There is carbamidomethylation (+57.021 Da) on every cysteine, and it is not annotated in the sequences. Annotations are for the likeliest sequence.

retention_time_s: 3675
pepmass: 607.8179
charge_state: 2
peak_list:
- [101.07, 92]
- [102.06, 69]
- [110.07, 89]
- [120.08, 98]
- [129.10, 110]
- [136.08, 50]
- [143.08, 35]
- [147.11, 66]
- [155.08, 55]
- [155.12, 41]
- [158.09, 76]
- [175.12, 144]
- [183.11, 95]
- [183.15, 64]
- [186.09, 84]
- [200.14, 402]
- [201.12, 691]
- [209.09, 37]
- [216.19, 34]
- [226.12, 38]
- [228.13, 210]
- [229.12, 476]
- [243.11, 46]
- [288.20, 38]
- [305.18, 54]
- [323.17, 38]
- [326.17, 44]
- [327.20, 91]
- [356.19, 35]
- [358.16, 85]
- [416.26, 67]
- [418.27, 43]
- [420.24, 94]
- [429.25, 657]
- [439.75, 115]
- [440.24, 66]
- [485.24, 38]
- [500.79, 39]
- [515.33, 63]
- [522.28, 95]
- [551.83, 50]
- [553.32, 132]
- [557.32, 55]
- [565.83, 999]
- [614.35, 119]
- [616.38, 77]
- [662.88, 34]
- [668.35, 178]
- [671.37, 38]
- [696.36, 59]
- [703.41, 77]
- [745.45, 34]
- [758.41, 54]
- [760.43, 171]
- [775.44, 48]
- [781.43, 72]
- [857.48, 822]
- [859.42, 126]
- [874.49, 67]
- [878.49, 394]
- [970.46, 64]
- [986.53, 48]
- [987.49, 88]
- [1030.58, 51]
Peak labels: 175.12 y1 +R; 288.20 y2 +L; 416.26 y3 +Q; 515.33 y4 +V; 616.38 y5 +T; 703.41 y6 +S; 760.43 y7 +G; 857.48 y8 +P; 429.25 y8++; 986.53 y9 +E; 229.12 b2 +DL; 358.16 b3 +E; 158.09 y1-NH3; 420.24 y8-H2O++; 201.12 a2; 155.08 int PG; 101.07 imm(Q); 102.06 imm(E)
Sequences that fit:
- DLEPGSTVQLR (confidence 0.90)
Modified residues: none | Molecular formula: C51H87N15O19 | Precursor error: -7.4 ppm | Share of listed intensity explained: 44% | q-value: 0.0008 | Species: Mus musculus | Measured neutral mass: 1213.621 Da | Order not shown by the fragments: D1-L2
Apparently also in the isolation window: NLVLHTARPGAPPPQPLDLQHR (4+), giving 228.13 b2; 327.20 b3; 440.24 y3; 553.32 y4; 668.35 y5; 781.43 y6; 878.49 y7

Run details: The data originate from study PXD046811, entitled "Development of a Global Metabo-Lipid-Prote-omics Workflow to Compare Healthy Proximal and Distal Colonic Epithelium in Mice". The sample derives from Mus musculus. The sample: genotype: wild type; health: healthy. Peptides were generated by digestion with trypsin. Mass spectrometer Q Exactive HF-X, fragmentation HCD.